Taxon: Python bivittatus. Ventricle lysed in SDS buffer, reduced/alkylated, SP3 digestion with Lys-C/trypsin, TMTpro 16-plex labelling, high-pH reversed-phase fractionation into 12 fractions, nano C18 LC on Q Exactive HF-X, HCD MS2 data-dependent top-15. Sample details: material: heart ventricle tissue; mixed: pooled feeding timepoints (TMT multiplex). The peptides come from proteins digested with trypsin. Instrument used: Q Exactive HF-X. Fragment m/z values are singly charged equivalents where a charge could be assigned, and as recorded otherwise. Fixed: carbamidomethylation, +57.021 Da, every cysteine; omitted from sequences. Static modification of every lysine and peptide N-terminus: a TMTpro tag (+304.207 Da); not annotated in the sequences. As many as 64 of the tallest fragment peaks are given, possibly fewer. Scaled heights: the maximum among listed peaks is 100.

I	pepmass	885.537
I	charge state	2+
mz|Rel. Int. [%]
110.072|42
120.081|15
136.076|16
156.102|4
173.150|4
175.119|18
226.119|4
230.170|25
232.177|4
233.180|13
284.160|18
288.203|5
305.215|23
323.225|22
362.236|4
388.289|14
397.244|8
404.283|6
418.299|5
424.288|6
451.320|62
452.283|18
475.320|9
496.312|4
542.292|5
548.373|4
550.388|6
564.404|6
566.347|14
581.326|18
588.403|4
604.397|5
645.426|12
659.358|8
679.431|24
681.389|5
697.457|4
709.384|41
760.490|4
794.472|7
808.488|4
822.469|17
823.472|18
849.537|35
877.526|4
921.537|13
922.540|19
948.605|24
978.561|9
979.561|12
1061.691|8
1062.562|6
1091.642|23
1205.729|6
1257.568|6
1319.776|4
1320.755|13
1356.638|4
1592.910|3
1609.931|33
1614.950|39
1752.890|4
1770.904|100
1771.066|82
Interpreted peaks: y1 = 451.320, y2 = 566.347, y3 = 679.431, y5 = 849.537, y6 = 948.605, y7 = 1061.691, b1 = 452.283, b2 = 581.326, b3 = 709.384, b4 = 822.469, b5 = 921.537, b6 = 978.561, b7 = 1091.642, a1 = 424.288, a3 = 681.389, a4 = 794.472, imm F = 120.081, whole tag = 305.215
Candidate sequences: {"FEQIVGILDK": 0.99}
Elemental formula: C70[13C]14H138N14[15N]4O22 | Calculated monoisotopic mass: 1769.0584 Da | Share of listed intensity explained: 36% | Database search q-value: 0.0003 | Protein match: receptor protein-tyrosine kinase (LOC103059526, A0A9F5J1F1) | Location: 398-407 | Organism: Python bivittatus | Neutral mass: 1769.059 Da